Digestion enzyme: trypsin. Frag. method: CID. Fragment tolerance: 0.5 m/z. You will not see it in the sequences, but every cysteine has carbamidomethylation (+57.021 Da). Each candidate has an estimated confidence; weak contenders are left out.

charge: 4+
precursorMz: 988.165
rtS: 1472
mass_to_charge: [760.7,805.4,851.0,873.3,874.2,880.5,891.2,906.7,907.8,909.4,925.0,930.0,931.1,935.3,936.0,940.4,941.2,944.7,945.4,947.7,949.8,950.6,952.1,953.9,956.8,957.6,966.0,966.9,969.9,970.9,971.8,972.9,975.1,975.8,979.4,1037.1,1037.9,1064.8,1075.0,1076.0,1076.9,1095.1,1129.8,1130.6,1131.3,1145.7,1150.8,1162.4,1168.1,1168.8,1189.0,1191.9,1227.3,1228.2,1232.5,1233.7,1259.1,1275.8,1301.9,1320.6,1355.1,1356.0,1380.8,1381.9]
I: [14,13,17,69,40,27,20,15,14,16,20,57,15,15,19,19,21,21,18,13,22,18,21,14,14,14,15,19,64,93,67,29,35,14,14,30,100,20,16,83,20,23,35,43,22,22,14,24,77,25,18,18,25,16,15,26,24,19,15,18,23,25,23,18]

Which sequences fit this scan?
SSSDANYNQGGSGSSSSSTDGSAIGQQQDHPHQQEEER
Estimated confidence: firm, 99%

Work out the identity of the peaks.
b20-H2O 2+ or y15 2+ (930.0), y31 3+ (1076.0), y19 2+ (1095.1), y32 3+ or b34 3+ (1130.6), y20 2+ (1145.7), y21 2+ (1189.0), y22 2+ (1232.5)

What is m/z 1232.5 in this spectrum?
m/z 1232.5 = y22 2+; the last 22 residues (SSTDGSAIGQQQDHPHQQEEER), charge 2+.